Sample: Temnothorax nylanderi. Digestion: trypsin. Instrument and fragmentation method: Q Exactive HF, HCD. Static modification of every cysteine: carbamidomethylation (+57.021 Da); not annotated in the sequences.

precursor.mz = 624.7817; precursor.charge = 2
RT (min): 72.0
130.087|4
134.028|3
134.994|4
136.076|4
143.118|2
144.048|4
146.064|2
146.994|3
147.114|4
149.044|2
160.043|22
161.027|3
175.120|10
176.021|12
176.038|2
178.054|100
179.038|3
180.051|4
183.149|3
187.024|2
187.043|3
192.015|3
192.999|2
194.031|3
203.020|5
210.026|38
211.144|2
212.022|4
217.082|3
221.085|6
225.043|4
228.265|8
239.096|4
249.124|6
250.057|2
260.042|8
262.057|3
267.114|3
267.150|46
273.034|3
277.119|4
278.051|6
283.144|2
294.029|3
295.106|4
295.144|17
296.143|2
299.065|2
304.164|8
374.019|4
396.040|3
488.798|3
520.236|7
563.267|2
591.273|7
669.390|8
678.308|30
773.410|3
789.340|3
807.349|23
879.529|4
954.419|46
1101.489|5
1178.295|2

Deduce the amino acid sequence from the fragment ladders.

The precursor sits at m/z 624.7817 with charge 2+, so the neutral mass is 1247.549 Da.

From the C-terminus, the y series, with water plus one proton (19.018) as its origin:
y1 175.120: +156.102 = R
y2 304.164: +129.044 = E
y4 520.236: +216.072 = possibly D + T, or E + S
y5 591.273: +71.037 = A
y6 678.308: +87.035 = S
y7 807.349: +129.041 = E
y8 954.419: +147.070 = F
y9 1101.489: +147.070 = F
The whole peptide (MH+) lies 147.07 above the last y ion, matching F

Combined: FFFESA[gap 216.072]ER. These steps give only the mass of each gap.

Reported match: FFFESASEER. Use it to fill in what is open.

216.072 = SE (calculated 216.075)
Whole peptide: calculated 1247.546 Da, measured 1247.549.

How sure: 99%
Matched peaks:
175.120: y1
267.150: a2
295.144: b2
296.143: y5++
304.164: y2
520.236: y4
591.273: y5
678.308: y6
789.340: y7-H2O
807.349: y7
954.419: y8
1101.489: y9